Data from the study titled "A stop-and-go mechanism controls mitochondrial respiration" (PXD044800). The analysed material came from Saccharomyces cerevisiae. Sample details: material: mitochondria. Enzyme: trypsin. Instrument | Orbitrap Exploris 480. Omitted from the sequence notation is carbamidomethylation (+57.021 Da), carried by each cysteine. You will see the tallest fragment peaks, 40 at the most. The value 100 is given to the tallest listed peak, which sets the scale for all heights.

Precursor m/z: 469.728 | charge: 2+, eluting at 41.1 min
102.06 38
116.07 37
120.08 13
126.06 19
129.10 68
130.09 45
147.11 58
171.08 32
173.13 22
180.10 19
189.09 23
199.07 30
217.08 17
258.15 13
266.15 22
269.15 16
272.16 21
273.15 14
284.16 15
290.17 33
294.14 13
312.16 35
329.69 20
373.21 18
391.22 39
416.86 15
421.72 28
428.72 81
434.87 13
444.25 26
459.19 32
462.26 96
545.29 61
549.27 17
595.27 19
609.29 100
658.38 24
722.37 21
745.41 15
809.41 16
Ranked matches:
1. ESLM(ox)ATE(me)K [90%]
Chemical formula: C38H67N9O16S
Calculated mass: 937.4426 Da
Matched intensity: 66%
Neutral mass: 937.441 Da
Identified fragments:
102.06 38 a1
116.07 37 ?
120.08 13 ?
126.06 19 ?
129.10 68 y1-H2O
130.09 45 y1-NH3
147.11 58 y1
171.08 32 ?
173.13 22 ?
180.10 19 ?
189.09 23 a2
199.07 30 b2-H2O
217.08 17 b2
258.15 13 ?
266.15 22 ?
269.15 16 ?
272.16 21 y2-H2O
273.15 14 ?
284.16 15 ?
290.17 33 y2
294.14 13 ?
312.16 35 b3-H2O
329.69 20 ?
373.21 18 y3-H2O
391.22 39 y3
416.86 15 ?
421.72 28 ?
428.72 81 ?
434.87 13 ?
444.25 26 y4-H2O
459.19 32 b4-H2O
462.26 96 y4
545.29 61 y5-CH4SO
549.27 17 ?
595.27 19 ?
609.29 100 y5
658.38 24 y6-CH4SO
722.37 21 y6
745.41 15 y7-CH4SO
809.41 16 y7